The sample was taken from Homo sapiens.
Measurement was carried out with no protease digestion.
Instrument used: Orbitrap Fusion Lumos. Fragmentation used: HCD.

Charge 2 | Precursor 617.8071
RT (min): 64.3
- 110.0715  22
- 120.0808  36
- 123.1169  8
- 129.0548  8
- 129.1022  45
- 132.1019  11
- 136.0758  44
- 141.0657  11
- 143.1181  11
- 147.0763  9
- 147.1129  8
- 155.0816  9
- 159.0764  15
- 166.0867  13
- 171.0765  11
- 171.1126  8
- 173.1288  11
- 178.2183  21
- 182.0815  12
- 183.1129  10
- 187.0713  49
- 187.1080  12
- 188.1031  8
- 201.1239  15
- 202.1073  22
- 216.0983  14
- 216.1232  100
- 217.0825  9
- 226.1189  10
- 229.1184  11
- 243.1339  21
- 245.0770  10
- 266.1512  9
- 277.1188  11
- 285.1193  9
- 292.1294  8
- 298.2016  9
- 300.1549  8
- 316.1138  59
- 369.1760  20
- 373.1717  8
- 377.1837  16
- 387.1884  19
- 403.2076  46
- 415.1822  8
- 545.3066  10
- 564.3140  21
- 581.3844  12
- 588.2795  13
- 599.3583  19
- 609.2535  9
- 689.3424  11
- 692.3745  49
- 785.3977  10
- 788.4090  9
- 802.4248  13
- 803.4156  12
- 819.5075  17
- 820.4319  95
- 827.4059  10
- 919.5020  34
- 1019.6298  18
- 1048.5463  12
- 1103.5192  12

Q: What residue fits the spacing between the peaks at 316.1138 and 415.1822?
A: A residue mass of 99.0684, that of valine (V), matches the observed gap of 99.0684.

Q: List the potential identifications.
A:
#1 ADEVQQRFEL: 0.99

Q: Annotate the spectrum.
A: 132.1019 -> y1 +L | 564.3140 -> y4 +RFE | 692.3745 -> y5 +Q | 820.4319 -> y6 +Q | 919.5020 -> y7 +V | 1048.5463 -> y8 +E | 187.0713 -> b2 +AD | 316.1138 -> b3 +E | 415.1822 -> b4 +V | 827.4059 -> b7 +QQR | 1103.5192 -> b9 +FE | 243.1339 -> y2-H2O | 802.4248 -> y6-H2O | 159.0764 -> a2 | 387.1884 -> a4 | 120.0808 -> immonium F

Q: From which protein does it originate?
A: L-2-hydroxyglutarate dehydrogenase, mitochondrial (L2HGDH, Q9H9P8), residues 454 to 463.

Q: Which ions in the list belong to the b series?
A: b2, b3, b4, b7 and b9.

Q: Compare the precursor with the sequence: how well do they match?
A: Computed m/z 617.8068, giving +0.6 ppm error.

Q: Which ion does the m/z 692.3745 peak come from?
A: m/z 692.3745 is y5: the last 5 residues (QRFEL), charge 1+.